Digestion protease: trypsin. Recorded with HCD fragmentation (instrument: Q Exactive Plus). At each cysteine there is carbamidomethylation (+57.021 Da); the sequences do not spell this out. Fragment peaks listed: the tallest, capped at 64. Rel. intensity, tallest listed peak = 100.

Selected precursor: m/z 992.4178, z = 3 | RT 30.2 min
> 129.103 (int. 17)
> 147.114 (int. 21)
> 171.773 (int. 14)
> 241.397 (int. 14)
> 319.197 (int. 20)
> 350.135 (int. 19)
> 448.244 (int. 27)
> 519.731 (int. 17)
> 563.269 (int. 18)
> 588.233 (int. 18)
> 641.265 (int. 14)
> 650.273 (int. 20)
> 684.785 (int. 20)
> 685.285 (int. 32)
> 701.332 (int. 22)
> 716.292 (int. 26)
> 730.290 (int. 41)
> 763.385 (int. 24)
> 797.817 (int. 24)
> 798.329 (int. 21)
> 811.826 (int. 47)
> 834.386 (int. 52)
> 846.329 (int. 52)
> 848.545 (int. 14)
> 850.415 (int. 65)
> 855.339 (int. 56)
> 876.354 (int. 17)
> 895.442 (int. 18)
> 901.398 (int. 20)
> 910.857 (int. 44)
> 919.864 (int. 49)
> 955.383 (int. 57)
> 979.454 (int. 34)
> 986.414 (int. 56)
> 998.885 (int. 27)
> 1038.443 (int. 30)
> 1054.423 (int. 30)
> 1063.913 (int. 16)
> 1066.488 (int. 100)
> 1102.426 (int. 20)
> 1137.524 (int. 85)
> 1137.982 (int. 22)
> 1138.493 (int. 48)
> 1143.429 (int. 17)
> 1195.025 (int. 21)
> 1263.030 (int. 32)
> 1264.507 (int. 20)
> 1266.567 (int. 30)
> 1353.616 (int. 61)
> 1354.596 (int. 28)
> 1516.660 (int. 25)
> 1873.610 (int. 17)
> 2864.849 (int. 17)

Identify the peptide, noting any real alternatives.
SDFTHLAEHTCCYSEASESSLDEATK
ID confidence: very strong

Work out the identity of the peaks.
- 147.114: y1
- 319.197: y3
- 448.244: y4
- 563.269: y5
- 763.385: y7
- 850.415: y8
- 979.454: y9
- 1066.488: y10
- 1137.524: y11
- 1266.567: y12
- 1353.616: y13
- 1516.660: y14
- 1102.426: y19²⁺
- 1137.982: y20²⁺
- 1263.030: y22²⁺
- 350.135: b3
- 588.233: b5
- 701.332: b6
- 901.398: b8
- 519.731: b9²⁺
- 650.273: b11²⁺
- 730.290: b12²⁺
- 811.826: b13²⁺
- 855.339: b14²⁺
- 919.864: b15²⁺
- 955.383: b16²⁺
- 998.885: b17²⁺
- 1264.507: b22²⁺
- 129.103: y1-H2O
- 641.265: b11-H2O²⁺
- 846.329: b14-H2O²⁺
- 910.857: b15-H2O²⁺
- 1054.423: b18-H2O²⁺
- 986.414: parent-H2O³⁺
- 1138.493: y20²⁺+i